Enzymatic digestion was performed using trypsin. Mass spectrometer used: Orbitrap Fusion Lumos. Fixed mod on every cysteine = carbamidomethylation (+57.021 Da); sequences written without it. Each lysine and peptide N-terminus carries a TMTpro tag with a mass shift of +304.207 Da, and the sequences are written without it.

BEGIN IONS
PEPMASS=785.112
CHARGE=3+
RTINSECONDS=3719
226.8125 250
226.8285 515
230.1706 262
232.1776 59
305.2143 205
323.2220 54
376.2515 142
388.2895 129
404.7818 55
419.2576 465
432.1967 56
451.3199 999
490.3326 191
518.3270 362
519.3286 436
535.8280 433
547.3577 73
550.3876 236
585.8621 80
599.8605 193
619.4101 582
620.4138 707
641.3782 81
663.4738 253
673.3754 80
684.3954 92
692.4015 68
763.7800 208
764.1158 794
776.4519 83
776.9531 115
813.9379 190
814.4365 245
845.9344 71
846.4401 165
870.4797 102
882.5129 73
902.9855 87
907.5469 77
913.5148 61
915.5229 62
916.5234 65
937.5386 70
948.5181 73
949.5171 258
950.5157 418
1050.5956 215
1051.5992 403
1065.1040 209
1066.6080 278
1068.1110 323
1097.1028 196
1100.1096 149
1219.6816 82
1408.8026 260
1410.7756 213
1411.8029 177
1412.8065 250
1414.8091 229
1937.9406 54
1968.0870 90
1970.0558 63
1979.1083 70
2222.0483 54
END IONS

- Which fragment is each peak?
  451.32 y1 +K, 550.39 y2 +V, 663.47 y3 +L, 907.55 y5 +ED, 376.25 b1 +A, 404.78 b2^2+ +K, 535.83 b4^2+ +FD, 599.86 b5^2+ +Q, 673.38 b6^2+ +M[Oxidation], 845.93 b9^2+ +TED, 1219.68 y8-64, 763.78 p-64^3+, 305.21 whole tag

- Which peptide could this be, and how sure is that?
  AKFDQM[Oxidation]TEDLVK
Posterior probability: 0.99
Not ruled out: none found

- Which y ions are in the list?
  y1, y2, y3 and y5.

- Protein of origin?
  Chaperone protein DnaK (dnaK, Q6MNF8), residues 295 to 306.

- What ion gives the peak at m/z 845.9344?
  Peak m/z 845.9344 -> b9^2+: the first 9 residues (AKFDQMTED), charge 2+.